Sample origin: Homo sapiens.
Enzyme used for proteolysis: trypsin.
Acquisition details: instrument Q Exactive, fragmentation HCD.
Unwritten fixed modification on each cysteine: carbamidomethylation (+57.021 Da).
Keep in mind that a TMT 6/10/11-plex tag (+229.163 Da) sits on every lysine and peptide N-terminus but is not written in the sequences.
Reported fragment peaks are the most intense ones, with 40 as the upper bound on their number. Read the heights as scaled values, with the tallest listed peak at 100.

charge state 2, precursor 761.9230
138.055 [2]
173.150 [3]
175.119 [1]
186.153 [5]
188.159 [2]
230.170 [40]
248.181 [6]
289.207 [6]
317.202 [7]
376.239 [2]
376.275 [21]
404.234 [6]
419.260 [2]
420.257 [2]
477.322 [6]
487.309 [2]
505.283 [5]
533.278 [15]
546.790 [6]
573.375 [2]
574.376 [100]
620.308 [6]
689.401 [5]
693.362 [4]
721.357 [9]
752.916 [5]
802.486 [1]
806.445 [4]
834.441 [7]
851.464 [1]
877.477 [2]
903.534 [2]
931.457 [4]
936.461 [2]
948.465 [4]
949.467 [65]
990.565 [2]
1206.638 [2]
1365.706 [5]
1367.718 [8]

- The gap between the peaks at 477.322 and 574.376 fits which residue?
  A difference of 97.054 is observed; it matches proline (P), residue mass 97.053.

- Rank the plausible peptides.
  1) SSESTLDPTK, 99%

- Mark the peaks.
  * 230.170 = cleaved tag
* 289.207 = a1
* 317.202 = b1
* 376.239 = a2
* 376.275 = y1
* 404.234 = b2
* 477.322 = y2
* 505.283 = a3
* 533.278 = b3
* 574.376 = y3
* 620.308 = b4
* 689.401 = y4
* 693.362 = a5
* 721.357 = b5
* 752.916 = p-H2O++
* 802.486 = y5
* 806.445 = a6
* 834.441 = b6
* 903.534 = y6
* 931.457 = b7-H2O
* 949.467 = b7
* 990.565 = y7
* 1206.638 = y9